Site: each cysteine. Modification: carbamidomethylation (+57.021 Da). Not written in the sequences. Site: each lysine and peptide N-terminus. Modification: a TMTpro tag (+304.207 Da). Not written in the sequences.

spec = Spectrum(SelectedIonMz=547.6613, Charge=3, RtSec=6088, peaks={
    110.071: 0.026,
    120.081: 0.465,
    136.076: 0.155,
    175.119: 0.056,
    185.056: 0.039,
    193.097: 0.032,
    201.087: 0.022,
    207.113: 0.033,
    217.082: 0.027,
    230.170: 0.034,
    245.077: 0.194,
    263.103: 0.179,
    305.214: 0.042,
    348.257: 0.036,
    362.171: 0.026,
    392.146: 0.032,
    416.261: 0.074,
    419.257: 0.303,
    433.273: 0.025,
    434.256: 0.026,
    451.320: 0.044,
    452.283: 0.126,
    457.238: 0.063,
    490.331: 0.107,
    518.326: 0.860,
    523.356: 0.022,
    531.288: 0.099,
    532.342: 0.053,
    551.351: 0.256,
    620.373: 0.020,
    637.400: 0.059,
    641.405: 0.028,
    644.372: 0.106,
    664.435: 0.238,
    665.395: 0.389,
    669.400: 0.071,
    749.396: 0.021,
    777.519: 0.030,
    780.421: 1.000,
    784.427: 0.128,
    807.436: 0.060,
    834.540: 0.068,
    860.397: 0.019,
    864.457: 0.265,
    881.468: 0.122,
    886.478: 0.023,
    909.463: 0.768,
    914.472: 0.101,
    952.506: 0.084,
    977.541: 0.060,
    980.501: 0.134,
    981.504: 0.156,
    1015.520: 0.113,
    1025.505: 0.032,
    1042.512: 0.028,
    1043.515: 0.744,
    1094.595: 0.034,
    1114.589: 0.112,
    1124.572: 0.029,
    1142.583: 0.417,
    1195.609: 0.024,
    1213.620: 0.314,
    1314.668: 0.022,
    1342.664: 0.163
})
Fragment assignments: 175.119: y1, 416.261: y3, 531.288: y4, 644.372: y5, 807.436: y6, 864.457: y7, 977.541: y8, 452.283: b1, 551.351: b2, 664.435: b3, 777.519: b4, 834.540: b5, 523.356: a2, 120.081: imm. F, 136.076: imm. Y, 305.214: whole tag
ID: FVLLGYLDQLR - very high
Molecular formula: C72[13C]7H126N16[15N]2O19 | Monoisotopic mass: 1639.9622 Da | Mass error: -0.1 ppm | Intensity explained: 22% | Bond coverage: 9 of 10 | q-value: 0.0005 | Protein match: DnaJ homolog subfamily C member 16 (Dnajc16, Q5FVM7) | Protein's organism: Rattus norvegicus

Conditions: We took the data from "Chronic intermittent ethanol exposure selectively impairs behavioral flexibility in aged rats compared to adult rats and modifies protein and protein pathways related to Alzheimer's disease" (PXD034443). The sample was obtained from Rattus norvegicus. Digest: trypsin. These spectra were measured on Q Exactive HF.